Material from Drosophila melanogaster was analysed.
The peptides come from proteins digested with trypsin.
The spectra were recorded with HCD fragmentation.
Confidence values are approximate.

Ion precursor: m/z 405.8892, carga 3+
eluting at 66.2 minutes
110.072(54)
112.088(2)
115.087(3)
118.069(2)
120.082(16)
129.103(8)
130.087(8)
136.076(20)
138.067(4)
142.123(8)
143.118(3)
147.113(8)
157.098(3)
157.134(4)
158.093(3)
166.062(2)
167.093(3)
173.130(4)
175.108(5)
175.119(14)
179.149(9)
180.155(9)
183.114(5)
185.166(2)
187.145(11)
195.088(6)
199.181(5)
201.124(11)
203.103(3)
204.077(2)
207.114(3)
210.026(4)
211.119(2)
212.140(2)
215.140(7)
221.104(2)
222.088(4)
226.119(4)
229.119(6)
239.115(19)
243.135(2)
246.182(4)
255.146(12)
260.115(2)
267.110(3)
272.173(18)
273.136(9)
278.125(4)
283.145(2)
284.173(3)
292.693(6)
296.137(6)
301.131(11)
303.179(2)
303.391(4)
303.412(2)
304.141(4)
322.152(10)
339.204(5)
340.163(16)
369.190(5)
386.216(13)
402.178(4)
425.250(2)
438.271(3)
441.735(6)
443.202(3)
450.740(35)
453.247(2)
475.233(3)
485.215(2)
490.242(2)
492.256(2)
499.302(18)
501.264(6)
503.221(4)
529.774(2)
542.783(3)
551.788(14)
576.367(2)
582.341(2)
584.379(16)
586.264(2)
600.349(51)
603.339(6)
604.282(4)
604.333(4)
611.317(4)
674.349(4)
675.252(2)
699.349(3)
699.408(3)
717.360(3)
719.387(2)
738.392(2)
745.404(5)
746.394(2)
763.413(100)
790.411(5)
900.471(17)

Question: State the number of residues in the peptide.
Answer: The peptide is 10 residues long.

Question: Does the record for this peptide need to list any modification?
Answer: Nope.

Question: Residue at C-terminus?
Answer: The residue is arginine (R).

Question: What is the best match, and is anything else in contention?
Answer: ITTHYTLNPR
Probability correct: 99%
Not ruled out: none close

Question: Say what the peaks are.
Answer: 110.072 -> imm(H), 112.088 -> imm(R-NH3), 136.076 -> imm(Y), 158.093 -> y1-NH3, 175.108 -> int. TT-CO, 175.119 -> y1, 187.145 -> a2, 203.103 -> int. TT, 211.119 -> int. TH-CO, 215.140 -> b2, 221.104 -> int. TH-H2O, 239.115 -> int. TH, 255.146 -> y2-NH3, 272.173 -> y2, 273.136 -> int. HY-CO, 301.131 -> int. HY, 322.152 -> int. TTH-H2O, 340.163 -> int. TTH, 369.190 -> y3-NH3, 386.216 -> y3, 402.178 -> int. THY, 425.250 -> a4, 441.735 -> y7-H2O++, 450.740 -> y7++, 453.247 -> b4, 492.256 -> y8-H2O++, 499.302 -> y4, 501.264 -> y8++, 542.783 -> y9-H2O++, 551.788 -> y9++, 582.341 -> y5-H2O, 600.349 -> y5, 699.349 -> b6-H2O, 717.360 -> b6, 745.404 -> y6-H2O, 746.394 -> y6-NH3, 763.413 -> y6, 900.471 -> y7

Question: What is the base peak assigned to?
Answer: The peak at m/z 763.413 comes from y6, that is, the last 6 residues (YTLNPR), charge 1+.